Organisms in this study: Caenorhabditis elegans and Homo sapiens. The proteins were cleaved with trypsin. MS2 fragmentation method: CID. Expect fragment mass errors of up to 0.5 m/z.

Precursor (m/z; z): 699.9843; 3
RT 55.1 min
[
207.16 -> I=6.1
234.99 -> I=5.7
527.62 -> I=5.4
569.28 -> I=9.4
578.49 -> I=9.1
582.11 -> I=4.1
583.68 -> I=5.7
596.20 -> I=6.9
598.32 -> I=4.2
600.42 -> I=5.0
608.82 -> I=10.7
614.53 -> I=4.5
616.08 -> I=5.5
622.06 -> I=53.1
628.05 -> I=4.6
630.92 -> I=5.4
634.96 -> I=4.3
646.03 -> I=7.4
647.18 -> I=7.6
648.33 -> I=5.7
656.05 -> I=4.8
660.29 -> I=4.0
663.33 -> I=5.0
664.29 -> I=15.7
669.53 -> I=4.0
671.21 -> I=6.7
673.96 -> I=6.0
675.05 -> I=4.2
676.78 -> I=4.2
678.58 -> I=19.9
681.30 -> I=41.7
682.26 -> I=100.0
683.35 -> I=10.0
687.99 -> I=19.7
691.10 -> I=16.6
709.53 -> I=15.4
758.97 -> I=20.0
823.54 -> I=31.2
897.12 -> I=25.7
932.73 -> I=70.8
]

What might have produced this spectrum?
  SFAM[Oxidation]EVC[Methylthio]LTGNHVTAQEAK [99%]

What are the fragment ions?
a2 (207.16), b2 (234.99), y10^2+ (527.62), y11-H2O^2+ (569.28), y11^2+ (578.49), b5 (582.11), y17^3+ (622.06), y12^2+ (634.96), y6 (647.18), b6-H2O (663.33), b12^2+ (676.78), b6 (681.30), y13^2+ (709.53), y14^2+ (758.97), y15^2+ (823.54), y16^2+ (897.12), y17^2+ (932.73)

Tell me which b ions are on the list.
b2, b5, b6 and b12.

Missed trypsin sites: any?
No missed cleavages.